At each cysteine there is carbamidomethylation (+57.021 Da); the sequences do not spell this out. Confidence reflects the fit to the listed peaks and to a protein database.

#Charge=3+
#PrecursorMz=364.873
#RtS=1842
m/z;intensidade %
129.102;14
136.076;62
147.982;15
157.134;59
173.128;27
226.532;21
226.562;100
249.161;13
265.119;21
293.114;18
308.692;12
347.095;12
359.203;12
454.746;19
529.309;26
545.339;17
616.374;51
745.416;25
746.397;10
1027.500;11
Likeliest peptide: ALYEALKER, 99%
Modified residues: none
Elemental formula: C49H81N13O15
Intensity explained: 55%
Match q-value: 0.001
Precursor neutral mass: 1091.597 Da
Order not fixed by the main ion series: A1-L2, L6-R9
Identified fragments:
136.08: immonium Y
157.13: a2
265.12: int. YE-CO
293.11: int. YE
308.69: y5++
359.20: precursor-NH3+++
454.75: y7++
545.34: y4
616.37: y5
745.42: y6

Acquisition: Sample conditions: organism: Fervidobacterium sp; strain: DSM 21710; genome: CP126500. Enzyme used for proteolysis: trypsin. The instrument used was Orbitrap Exploris 480.